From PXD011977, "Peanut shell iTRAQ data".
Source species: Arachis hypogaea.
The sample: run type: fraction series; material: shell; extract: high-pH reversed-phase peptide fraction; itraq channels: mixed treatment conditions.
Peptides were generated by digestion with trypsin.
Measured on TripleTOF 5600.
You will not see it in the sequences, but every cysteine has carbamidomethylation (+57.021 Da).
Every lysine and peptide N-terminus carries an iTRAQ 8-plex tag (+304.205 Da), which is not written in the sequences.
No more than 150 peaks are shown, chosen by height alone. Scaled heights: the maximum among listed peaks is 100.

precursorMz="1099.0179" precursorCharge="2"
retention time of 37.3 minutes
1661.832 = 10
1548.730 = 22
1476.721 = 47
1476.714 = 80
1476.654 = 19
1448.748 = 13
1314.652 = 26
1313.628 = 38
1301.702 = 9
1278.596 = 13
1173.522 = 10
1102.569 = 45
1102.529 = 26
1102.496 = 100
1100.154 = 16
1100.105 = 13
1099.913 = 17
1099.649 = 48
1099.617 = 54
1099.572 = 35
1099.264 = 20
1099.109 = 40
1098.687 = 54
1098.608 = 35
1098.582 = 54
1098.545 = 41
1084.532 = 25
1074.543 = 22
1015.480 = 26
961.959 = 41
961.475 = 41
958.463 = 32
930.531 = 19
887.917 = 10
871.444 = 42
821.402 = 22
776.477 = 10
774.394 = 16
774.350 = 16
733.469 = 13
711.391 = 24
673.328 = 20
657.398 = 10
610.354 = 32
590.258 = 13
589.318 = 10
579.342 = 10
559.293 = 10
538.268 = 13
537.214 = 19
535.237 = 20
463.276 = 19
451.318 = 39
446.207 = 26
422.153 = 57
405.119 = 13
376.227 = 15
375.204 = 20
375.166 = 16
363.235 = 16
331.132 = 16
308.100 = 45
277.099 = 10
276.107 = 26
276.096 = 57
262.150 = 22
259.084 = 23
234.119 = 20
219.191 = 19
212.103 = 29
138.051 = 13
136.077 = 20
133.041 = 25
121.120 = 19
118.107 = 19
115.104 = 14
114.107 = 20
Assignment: GTFTCSGSPNYAINFCP
Reliability: very high
PTMs: only the fixed ones
Molecular formula: C89[13C]7H141N24[15N]O30S2
Mass error: +13.2 ppm
Share of listed intensity explained: 29%
From protein: Thaumatin-like protein (Ahy_A02g005535, A0A445E6Y1)
Residues: 466-482
Organism: Arachis hypogaea
Neutral mass: 2196.021 Da
Annotated peaks:
114.11  tag reporter
115.10  tag reporter
118.11  tag reporter
121.12  tag reporter
136.08  immonium Y
276.10  y2
277.10  y2 isotope
375.17  int(PNY)
375.20  int(INF)
422.15  int(NFC)
446.21  int(PNYA)
463.28  b2
535.24  int(INFC)
537.21  y4
610.35  b3
673.33  int(PNYAIN)
711.39  b4
871.44  b5
958.46  b6
1015.48  b7
1102.53  b8
1313.63  b10
1476.65  b11